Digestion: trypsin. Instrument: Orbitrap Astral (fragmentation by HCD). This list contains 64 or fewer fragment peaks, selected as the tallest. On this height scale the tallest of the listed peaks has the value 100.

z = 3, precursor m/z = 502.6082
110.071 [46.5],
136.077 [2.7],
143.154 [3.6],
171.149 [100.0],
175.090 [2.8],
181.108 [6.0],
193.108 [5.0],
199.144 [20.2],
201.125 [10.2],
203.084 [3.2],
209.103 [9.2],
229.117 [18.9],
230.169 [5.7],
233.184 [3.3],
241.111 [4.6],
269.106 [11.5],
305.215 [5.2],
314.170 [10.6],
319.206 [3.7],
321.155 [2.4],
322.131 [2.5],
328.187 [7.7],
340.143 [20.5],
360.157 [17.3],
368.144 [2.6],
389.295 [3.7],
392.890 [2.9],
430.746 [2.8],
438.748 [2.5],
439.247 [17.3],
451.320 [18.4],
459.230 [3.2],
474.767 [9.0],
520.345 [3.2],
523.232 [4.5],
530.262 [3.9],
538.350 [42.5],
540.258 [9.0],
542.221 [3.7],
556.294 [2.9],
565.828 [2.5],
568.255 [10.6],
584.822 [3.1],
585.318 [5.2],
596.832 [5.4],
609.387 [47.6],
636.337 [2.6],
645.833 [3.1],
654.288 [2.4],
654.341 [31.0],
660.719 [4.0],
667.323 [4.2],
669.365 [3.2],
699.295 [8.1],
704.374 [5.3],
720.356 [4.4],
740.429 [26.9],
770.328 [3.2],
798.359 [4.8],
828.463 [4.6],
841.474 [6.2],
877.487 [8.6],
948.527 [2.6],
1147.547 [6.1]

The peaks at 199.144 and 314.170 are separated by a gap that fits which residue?
Difference 115.026, in line with aspartate (D) (residue mass 115.027).

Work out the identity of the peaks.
{"a2": 171.15, "y3": 609.39, "imm H": 110.07, "y2": 538.35, "y9(2+)": 654.34, "y4": 740.43, "internal-MAH": 340.14, "b2": 199.14, "internal-DL": 229.12, "y1": 451.32, "y5(2+)": 439.25, "internal-DLM": 360.16, "internal-HM": 269.11, "b3": 314.17, "internal-DL-28": 201.13, "internal-AH": 209.10, "y6(2+)": 474.77, "y5": 877.49, "internal-VDL": 328.19, "internal-AH-28": 181.11, "y8(2+)": 596.83, "whole tag": 305.22, "internal-HM-28": 241.11, "internal-VDLM": 459.23, "internal-MA": 203.08, "y2-18": 520.35, "y9-17(2+)": 645.83, "internal-MA-28": 175.09, "y6": 948.53}

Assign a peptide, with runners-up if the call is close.
VVDLMAHMASK(+304.21) (prob. 99%)

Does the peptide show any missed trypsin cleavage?
No missed sites.

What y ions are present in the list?
y1, y2, y3, y4, y5, y6, y8 and y9.

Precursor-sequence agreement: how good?
Error in ppm: -2.6 (calculated m/z 502.6095).